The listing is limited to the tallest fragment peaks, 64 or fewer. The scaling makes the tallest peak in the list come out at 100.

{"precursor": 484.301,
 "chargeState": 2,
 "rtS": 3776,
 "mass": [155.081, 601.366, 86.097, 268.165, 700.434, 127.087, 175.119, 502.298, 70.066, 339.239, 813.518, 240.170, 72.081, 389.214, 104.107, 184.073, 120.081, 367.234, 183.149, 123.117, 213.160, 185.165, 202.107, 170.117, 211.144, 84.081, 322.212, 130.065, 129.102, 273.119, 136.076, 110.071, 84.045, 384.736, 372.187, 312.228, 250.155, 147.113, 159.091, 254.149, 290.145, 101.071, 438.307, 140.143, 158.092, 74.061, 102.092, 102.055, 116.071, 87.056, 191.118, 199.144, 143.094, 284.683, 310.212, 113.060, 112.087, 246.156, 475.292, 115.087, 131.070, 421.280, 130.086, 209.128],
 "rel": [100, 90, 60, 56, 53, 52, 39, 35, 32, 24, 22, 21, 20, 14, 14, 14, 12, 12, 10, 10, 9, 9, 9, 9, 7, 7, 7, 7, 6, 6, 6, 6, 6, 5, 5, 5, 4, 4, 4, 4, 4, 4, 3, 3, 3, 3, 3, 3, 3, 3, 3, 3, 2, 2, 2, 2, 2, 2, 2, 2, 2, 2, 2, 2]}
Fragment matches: 70.066 imm. P; 72.081 imm. V; 86.097 imm. L/I; 112.087 imm. R-NH3; 127.087 a2+; 155.081 b2+; 158.092 y1-NH3+; 175.119 y1+; 183.149 int. PL-CO; 185.165 int. LV-CO; 199.144 int. VV; 211.144 int. PL; 213.160 int. LV; 240.170 a3+; 250.155 b3-H2O+; 268.165 b3+; 273.119 y2-NH3+; 290.145 y2+; 310.212 int. PLV; 312.228 int. LVV; 339.239 a4+; 367.234 b4+; 372.187 y3-NH3+; 389.214 y3+; 475.292 precursor-H2O++; 502.298 y4+; 601.366 y5+; 700.434 y6+; 813.518 y7+
Peptide matches:
- GPLVVLVDR: near certain, 99%
Modifications: none; Matched intensity: 80%; Cleavages seen: 7 of 8

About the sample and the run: Cleavage enzyme: trypsin. Fragmentation was carried out by HCD, with Q Exactive HF as the instrument.